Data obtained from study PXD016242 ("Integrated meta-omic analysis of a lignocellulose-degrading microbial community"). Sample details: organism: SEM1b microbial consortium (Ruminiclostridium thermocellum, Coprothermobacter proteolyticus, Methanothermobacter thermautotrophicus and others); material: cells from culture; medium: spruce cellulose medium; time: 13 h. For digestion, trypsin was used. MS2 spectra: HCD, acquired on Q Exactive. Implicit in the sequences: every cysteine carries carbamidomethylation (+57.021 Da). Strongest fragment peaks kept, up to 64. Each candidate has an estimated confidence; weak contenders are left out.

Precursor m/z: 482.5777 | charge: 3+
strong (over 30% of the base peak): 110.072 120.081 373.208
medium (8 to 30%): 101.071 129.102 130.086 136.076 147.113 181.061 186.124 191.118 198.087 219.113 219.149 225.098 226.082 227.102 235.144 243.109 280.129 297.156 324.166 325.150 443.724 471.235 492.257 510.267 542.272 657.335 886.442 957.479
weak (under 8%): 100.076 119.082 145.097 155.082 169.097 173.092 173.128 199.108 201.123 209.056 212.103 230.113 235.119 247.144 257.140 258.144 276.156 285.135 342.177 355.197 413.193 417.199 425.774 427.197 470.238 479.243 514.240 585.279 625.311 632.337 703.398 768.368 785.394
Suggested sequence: QNVFATQFHPEK
How sure: 0.99
PTMs: none; Elemental formula: C66H96N18O19; Protein's organism: Acetivibrio thermocellus; Observed mass: 1444.711 Da
What each peak is:
101.071: a1
110.072: imm(H)
120.081: imm(F)
129.102: y1-H2O
130.086: y1-NH3
145.097: int. AT-CO
147.113: y1
155.082: int. AT-H2O
173.092: int. AT
191.118: int. FA-CO
199.108: int. PE-CO
212.103: int. TQ-H2O
219.113: int. FA
219.149: int. VF-CO
225.098: b2-H2O
226.082: b2-NH3
227.102: int. PE
230.113: int. TQ
235.119: int. HP
243.109: b2
247.144: int. VF
257.140: int. FH-CO
258.144: y2-H2O
276.156: y2
285.135: int. FH
324.166: b3-H2O
325.150: b3-NH3
342.177: b3
355.197: y3-H2O
373.208: y3
413.193: int. QFH
443.724: y7 2+
470.238: y8-H2O 2+
471.235: b4-H2O
479.243: y8 2+
492.257: y4-H2O
510.267: y4
514.240: int. TQFH
542.272: b5-H2O
657.335: y5
768.368: y6-NH3
785.394: y6
886.442: y7
957.479: y8